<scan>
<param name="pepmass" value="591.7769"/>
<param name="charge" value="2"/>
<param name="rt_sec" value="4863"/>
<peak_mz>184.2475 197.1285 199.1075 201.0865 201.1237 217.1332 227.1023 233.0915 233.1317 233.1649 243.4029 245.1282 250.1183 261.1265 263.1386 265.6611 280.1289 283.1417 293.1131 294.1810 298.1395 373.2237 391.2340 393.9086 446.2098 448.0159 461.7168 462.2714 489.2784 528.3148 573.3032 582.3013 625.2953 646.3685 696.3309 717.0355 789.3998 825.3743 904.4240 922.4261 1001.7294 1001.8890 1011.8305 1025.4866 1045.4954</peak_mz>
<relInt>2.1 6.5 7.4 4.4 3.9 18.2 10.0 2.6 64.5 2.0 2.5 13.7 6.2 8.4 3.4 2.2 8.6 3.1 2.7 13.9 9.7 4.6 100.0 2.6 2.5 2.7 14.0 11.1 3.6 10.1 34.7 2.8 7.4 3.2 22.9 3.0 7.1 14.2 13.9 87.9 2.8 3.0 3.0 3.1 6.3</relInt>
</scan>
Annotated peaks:
y5	625.2953
y6	696.3309
y7	825.3743
y8	922.4261
y8^2	461.7168
b2	261.1265
y8-H2O	904.4240
b2-CH4SO	197.1285
b3-CH4SO	294.1810
a2	233.1317
int(PE-CO)	199.1075
int(EA)	201.0865
int(PE)	227.1023
int(PEA-H2O)	280.1289
int(PEA)	298.1395
Possible identities:
1. M[Oxidation]LPEATFSDR | 90%
Modifications: oxidation on M1
Elemental formula: C50H79N13O18S
Calculated mass: 1181.5387 Da
Precursor error: +0.5 ppm
Explained intensity: 52%
Bonds covered: 4 of 9
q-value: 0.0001
Taxon: Chlorobaculum tepidum
Measured neutral mass: 1181.539 Da
Order not shown by the fragments: M1-L2, T6-R10

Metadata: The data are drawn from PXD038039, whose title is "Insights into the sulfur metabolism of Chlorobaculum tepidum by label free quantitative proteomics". This one is from Chlorobaculum tepidum TLS. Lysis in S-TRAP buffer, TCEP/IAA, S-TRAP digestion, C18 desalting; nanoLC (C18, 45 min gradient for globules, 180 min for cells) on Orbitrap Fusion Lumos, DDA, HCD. The proteins were cleaved with trypsin. Which fragmentation method? HCD.